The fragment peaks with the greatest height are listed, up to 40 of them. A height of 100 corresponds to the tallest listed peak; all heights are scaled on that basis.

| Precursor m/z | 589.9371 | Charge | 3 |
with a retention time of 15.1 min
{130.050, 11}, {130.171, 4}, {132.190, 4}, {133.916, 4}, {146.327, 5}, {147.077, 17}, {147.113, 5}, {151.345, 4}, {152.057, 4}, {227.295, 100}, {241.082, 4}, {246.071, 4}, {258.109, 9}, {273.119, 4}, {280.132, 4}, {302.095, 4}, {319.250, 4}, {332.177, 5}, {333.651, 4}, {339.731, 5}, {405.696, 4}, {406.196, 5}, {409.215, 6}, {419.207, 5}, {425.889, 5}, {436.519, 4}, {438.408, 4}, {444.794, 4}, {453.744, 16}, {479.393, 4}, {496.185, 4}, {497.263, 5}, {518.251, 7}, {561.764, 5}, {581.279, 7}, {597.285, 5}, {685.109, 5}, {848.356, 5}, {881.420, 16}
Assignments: {"y1": 147.077, "b5²⁺": 332.177, "b6²⁺": 405.696, "b7": 881.420, "b9²⁺": 518.251, "b11²⁺": 597.285, "y1-NH3": 130.050, "y2-NH3": 258.109, "internal SQG": 273.119}
Suggested sequence: IYRTEM(+15.99)APGASQGDQQ (confidence 90%)
Monoisotopic mass: 1766.7894 Da
Share of listed intensity explained: 25%
Bonds covered: 6 of 15
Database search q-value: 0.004
Species: Homo sapiens
Neutral mass: 1766.789 Da

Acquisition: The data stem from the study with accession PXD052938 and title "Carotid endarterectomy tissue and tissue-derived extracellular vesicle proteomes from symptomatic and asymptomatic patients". Sample from Homo sapiens. Proteins were cut into peptides with trypsin. These are HCD spectra acquired on Orbitrap Exploris 480.